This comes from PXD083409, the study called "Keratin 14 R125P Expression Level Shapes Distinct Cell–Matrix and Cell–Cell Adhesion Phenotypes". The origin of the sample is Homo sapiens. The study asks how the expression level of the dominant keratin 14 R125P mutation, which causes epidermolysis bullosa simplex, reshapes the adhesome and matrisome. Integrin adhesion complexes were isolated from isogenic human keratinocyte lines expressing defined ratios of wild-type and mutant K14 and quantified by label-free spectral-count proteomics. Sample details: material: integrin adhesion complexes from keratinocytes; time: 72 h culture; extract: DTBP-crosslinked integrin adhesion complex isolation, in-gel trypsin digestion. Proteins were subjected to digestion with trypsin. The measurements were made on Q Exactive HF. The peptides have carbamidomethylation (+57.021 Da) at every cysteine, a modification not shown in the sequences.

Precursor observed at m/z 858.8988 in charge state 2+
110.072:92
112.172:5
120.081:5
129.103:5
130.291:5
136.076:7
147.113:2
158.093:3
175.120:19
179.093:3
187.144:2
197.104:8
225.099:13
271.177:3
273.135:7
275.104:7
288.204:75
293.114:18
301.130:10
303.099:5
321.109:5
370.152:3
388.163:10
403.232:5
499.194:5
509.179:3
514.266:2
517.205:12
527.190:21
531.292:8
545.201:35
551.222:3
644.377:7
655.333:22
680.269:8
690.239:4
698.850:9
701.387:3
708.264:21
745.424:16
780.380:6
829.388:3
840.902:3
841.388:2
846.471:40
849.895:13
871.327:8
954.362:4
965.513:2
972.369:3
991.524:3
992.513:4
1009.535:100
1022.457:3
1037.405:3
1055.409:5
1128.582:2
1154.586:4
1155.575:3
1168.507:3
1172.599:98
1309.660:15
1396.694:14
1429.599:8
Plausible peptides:
#1 (ac)-DYSHYYTTIQDLR (confidence 0.80)
Observed mass: 1715.783 Da
Peak assignments:
  1009.54 y8
  1172.60 y9
  110.07 immonium H
  288.20 y2
  846.47 y7
  545.20 b4
  655.33 y10^2
  708.26 b5
  527.19 b4-18
  175.12 y1
  293.11 a2
  745.42 y6
  1309.66 y10
  1396.69 y11
  225.10 internal-SH
  849.90 parent-18^2
  517.21 a4
  301.13 internal-HY
  388.16 internal-YSH
  698.85 y11^2
  871.33 b6
  531.29 y4
  1429.60 b11
  197.10 internal-SH-28
  680.27 a5
  273.14 internal-HY-28
  136.08 immonium Y
  644.38 y5
  780.38 y12^2
  321.11 b2
  303.10 b2-18
  1055.41 b8-18
  403.23 y3
  954.36 b7-18
  1154.59 y9-18
  992.51 y8-17
  991.52 y8-18
  972.37 b7
  1168.51 b9-18
  158.09 y1-17
  271.18 y2-17
  1155.58 y9-17
  370.15 internal-YSH-18
  514.27 y4-17